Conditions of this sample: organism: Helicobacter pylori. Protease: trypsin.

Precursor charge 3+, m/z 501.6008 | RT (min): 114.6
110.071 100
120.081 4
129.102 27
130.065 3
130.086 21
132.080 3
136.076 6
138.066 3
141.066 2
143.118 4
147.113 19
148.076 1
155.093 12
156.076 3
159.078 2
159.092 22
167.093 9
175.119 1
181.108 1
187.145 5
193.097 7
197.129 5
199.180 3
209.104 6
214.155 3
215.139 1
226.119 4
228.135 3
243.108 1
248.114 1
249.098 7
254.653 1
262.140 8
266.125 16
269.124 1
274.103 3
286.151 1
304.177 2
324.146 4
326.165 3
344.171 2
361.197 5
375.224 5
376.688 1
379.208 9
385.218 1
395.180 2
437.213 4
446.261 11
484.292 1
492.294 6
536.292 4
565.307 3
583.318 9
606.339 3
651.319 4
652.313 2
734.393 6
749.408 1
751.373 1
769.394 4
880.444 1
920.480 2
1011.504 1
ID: HQLLNQWHALDK
Estimated confidence: 0.99
Mods: none; Theoretical neutral mass: 1501.7790 Da; Intensity explained: 74%; Backbone bonds with an ion: 10 of 11; Neutral mass: 1501.781 Da
Peak labels:
immonium H 110.071
y1-H2O 129.102
y1-NH3 130.086
y1 147.113
immonium W 159.092
internal HA-CO 181.108
internal HA 209.104
internal LN 228.135
internal NQ 243.108
b2-H2O 248.114
b2-NH3 249.098
y2 262.140
b2 266.125
internal WH 324.146
b3-H2O 361.197
y3 375.224
y6-NH3++ 376.688
b3 379.208
internal WHA 395.180
internal HALD 437.213
y4 446.261
b4 492.294
y5-H2O 565.307
y5 583.318
b5 606.339
b6 734.393
y6 769.394
y7-NH3 880.444
b7 920.480
y8 1011.504